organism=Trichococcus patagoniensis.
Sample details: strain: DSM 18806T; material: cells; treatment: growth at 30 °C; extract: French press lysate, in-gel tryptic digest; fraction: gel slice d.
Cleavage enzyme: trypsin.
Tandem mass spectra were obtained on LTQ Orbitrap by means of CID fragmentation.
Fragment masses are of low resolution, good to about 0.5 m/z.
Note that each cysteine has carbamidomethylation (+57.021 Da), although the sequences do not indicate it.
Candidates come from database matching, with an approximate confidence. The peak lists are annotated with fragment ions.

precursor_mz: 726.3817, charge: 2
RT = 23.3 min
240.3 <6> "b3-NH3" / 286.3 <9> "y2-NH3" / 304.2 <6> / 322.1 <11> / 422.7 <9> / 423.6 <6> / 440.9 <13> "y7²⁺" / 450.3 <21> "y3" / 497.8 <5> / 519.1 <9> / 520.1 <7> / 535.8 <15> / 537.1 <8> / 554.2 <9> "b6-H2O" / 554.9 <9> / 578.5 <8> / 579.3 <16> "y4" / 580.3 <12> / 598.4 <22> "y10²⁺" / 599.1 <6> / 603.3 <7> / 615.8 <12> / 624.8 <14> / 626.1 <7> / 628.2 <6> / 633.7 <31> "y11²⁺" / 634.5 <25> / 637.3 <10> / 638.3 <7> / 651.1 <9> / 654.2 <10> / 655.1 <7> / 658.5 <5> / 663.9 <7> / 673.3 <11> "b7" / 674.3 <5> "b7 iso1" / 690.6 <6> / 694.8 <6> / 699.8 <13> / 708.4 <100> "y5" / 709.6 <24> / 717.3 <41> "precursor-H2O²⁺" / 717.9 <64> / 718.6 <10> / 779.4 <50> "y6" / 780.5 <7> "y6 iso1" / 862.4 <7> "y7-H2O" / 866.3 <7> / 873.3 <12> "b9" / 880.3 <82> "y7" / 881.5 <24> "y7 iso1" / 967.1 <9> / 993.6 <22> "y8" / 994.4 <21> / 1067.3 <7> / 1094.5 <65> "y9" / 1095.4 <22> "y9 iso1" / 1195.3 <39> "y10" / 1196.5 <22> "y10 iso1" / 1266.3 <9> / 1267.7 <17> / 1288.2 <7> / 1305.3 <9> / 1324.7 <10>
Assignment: NAATTLTAEEFRK [99%]
Mods: none
Molecular formula: C62H102N18O22
Explained intensity: 58%
Backbone bonds with an ion: 9 of 12
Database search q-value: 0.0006
Protein's organism: Trichococcus patagoniensis
Residues the ladder does not order: N1-A2, F11-K13